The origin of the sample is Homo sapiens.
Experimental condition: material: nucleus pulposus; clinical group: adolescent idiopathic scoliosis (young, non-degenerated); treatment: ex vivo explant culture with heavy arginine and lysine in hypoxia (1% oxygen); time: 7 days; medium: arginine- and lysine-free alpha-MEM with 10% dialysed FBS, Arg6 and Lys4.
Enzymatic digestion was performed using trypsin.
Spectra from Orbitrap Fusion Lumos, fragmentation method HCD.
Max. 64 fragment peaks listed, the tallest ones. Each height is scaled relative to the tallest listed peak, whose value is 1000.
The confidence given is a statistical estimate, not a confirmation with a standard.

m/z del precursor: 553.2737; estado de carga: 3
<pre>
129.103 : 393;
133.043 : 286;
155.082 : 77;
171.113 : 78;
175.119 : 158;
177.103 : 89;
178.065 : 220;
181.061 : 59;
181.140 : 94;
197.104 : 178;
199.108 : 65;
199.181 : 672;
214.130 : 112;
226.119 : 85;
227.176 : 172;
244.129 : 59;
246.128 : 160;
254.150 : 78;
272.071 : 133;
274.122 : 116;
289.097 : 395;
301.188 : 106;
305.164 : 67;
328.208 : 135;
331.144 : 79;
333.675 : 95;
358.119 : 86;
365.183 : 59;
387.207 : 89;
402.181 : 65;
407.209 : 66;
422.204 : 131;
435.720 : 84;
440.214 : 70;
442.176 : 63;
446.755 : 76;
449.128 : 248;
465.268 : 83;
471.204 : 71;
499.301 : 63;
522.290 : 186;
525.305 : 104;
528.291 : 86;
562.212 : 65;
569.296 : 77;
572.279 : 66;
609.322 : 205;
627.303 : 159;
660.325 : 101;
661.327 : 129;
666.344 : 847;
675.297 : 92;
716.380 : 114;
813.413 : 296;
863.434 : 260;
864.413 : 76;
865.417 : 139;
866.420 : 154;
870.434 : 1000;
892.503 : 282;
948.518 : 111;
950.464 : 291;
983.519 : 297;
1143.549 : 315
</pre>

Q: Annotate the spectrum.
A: 181.140: y1 +R[+6.0201], 328.208: y2 +F, 465.268: y3 +H, 522.290: y4 +G, 609.322: y5 +S, 305.164: y5^2, 666.344: y6 +G, 333.675: y6^2, 813.413: y7 +F, 407.209: y7^2, 870.434: y8 +G, 435.720: y8^2, 983.519: y9 +L, 1143.549: y10 +C[+57.0215], 572.279: y10^2, 227.176: b2 +LL, 387.207: b3 +C[+57.0215], 675.297: b5 +QC[+57.0215], 627.303: y11-H2O^2, 199.181: a2, 171.113: int LG, 246.128: int LC[+57.0215]-CO, 274.122: int LC[+57.0215], 289.097: int C[+57.0215]Q, 331.144: int C[+57.0215]LG, 402.181: int LC[+57.0215]Q, 449.128: int C[+57.0215]QC[+57.0215], 562.212: int LC[+57.0215]QC[+57.0215], 133.043: immonium C(cam)

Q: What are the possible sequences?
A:
1. LLC[+57.0215]QC[+57.0215]LGFGSGHFR[+6.0201] (99%)